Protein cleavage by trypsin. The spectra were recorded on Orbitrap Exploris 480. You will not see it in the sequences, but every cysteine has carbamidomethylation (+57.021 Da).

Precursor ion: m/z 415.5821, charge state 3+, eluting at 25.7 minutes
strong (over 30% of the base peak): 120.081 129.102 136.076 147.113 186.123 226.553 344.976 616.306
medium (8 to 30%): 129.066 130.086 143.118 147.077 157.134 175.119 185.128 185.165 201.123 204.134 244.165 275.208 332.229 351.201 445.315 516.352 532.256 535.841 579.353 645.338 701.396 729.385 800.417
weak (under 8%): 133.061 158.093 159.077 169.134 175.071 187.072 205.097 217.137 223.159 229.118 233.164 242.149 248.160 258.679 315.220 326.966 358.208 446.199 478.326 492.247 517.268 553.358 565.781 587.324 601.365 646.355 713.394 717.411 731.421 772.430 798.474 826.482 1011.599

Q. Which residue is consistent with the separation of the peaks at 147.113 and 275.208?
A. Gap: 128.095 | Match: lysine (K) | Residue mass: 128.095

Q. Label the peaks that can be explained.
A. y1 +K 147.113, y2 +K 275.208, y3 +G 332.229, y4 +L 445.315, y4²⁺ 223.159, y5 +A 516.352, y5²⁺ 258.679, y6²⁺ +L 315.220, y9²⁺ +RLG 478.326, y10²⁺ +D 535.841, y11²⁺ +S 579.353, b2 +SS 175.071, b4 +DR 446.199, b6 +LG 616.306, b7 +L 729.385, b8 +A 800.417, y1-H2O 129.102, y1-NH3 130.086, a2 147.077, a7 701.396, a8 772.430, int(GLA) 242.149

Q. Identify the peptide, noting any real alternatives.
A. SSDRLGLALGKK
Chance of being right: 0.99
Alternative assignments: none in contention

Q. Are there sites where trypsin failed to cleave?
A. The chain stayed uncut after R4 and K11, which makes 2.

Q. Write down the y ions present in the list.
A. y1, y2, y3, y4, y5, y6, y9, y10 and y11.